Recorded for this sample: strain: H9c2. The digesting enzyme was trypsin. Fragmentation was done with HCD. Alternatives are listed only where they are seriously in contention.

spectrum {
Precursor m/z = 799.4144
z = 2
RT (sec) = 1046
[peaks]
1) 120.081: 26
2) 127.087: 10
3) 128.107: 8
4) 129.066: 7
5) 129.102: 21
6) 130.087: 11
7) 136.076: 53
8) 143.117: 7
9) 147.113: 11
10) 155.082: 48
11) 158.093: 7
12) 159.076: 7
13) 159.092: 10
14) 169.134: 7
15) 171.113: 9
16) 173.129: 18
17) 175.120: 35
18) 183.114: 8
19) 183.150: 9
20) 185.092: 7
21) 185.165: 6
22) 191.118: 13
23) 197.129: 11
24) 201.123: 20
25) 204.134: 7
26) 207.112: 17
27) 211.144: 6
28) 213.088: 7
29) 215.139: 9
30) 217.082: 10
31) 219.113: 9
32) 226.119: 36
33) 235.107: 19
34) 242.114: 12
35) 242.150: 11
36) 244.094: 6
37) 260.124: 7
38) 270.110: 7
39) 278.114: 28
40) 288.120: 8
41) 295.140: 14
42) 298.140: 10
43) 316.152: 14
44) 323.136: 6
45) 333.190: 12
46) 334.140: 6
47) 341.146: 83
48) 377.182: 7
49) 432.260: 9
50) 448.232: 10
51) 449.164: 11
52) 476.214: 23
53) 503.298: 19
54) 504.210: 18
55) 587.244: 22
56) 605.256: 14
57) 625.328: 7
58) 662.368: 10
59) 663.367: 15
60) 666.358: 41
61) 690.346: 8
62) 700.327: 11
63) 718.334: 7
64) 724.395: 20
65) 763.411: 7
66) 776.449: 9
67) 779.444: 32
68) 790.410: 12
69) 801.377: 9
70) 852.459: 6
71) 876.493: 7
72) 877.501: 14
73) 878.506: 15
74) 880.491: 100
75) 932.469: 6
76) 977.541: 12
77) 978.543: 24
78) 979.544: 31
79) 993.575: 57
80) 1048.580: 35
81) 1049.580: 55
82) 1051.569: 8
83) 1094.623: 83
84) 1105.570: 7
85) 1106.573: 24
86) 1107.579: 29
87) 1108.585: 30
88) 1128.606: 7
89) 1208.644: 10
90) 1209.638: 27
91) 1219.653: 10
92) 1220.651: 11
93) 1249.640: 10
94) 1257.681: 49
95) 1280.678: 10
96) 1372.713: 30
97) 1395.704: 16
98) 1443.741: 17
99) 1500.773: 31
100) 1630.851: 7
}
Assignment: PGADYTITLYAVTGR (prob. 0.99)
Mods: none | Chemical formula: C72H112N18O23 | Calculated mass: 1596.8148 Da | Precursor mass error: -0.3 ppm | Backbone bonds with an ion: 13 of 14 | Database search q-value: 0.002 | Precursor neutral mass: 1596.814 Da | Residues whose order the peaks leave open: T13-G14
Fragment annotation:
m/z 175.120: y1
m/z 333.190: y3
m/z 432.260: y4
m/z 503.298: y5
m/z 666.358: y6
m/z 779.444: y7
m/z 880.491: y8
m/z 993.575: y9
m/z 1094.623: y10
m/z 1257.681: y11
m/z 1372.713: y12
m/z 1443.741: y13
m/z 1500.773: y14
m/z 155.082: b2
m/z 226.119: b3
m/z 341.146: b4
m/z 504.210: b5
m/z 605.256: b6
m/z 718.334: b7
m/z 932.469: b9
m/z 158.093: y1-NH3
m/z 323.136: b4-H2O
m/z 587.244: b6-H2O
m/z 700.327: b7-H2O
m/z 801.377: b8-H2O
m/z 127.087: a2
m/z 476.214: a5
m/z 690.346: a7
m/z 790.410: precursor-H2O²⁺
m/z 129.066: internal GA
m/z 143.117: internal AV-CO
m/z 159.076: internal TG
m/z 171.113: internal AV
m/z 173.129: internal VT-CO
m/z 183.114: internal VT-H2O
m/z 197.129: internal TI-H2O
m/z 201.123: internal VT
m/z 207.112: internal YA-CO
m/z 215.139: internal TI
m/z 235.107: internal YA
m/z 244.094: internal GAD
m/z 136.076: imm. Y